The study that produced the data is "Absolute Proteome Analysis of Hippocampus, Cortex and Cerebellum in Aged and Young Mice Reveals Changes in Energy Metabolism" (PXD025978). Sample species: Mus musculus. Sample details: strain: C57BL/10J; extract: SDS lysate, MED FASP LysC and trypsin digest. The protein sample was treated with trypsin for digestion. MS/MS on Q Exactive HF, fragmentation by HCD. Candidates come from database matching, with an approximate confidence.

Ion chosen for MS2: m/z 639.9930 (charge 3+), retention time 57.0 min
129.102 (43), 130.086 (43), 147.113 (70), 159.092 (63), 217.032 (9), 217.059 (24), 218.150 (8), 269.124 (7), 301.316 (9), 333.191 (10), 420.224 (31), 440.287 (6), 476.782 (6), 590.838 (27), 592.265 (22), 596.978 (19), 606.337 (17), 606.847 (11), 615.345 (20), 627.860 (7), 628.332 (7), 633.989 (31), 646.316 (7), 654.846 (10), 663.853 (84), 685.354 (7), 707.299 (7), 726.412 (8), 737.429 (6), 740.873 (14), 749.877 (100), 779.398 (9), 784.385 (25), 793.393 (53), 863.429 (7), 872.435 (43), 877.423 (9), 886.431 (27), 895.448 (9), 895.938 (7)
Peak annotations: y1 +K (147.113); y2 +W (333.191); y3 +S (420.224); y5 +GD (592.265); y6 +N[Deamidated] (707.299); y11++ (646.316); y15+++ (596.978); b6 (726.412); b10++ (606.337); b11++ +N[Deamidated] (663.853); b13++ +GD (749.877); b14++ +S (793.393); b15++ +W (886.431); y1-H2O (129.102); y1-NH3 (130.086); b2-NH3 (269.124); b11-H2O++ (654.846); b13-H2O++ (740.873); b14-H2O++ (784.385); b15-H2O++ (877.423); prec-H2O+++ (633.989); imm. W (159.092)
Plausible peptides:
  ERELVVLRSEN[Deamidated]GDSWK: 90%
Matched intensity: 76%
From protein: Ankyrin-2 (Ank2, Q8C8R3)
Taxon: Mus musculus
Neutral mass: 1916.957 Da